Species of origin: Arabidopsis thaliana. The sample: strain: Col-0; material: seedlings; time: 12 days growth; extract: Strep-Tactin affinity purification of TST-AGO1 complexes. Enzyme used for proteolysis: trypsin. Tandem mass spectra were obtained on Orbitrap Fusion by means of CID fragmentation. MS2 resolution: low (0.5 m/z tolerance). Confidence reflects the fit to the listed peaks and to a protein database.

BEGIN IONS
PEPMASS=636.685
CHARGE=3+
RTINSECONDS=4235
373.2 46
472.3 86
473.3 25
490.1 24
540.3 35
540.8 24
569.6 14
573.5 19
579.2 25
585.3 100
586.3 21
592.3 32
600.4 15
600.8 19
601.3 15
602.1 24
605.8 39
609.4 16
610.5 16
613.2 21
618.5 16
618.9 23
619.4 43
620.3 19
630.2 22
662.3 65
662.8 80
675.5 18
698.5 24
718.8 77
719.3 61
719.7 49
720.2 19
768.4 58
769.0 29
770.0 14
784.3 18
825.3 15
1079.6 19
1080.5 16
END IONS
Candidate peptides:
1) IDPNNNVIQAMILVPTR, probable
Mods: none
Calculated monoisotopic mass: 1907.0299 Da
Labelled peaks: 373.2 y3, 472.3 y4, 473.3 y4 M+1, 540.3 b10++, 585.3 y5, 586.3 y5 M+1, 605.8 b11++, 662.8 b12++, 698.5 y6, 718.8 b13++, 768.4 b14++, 1079.6 b10, 1080.5 b10 M+1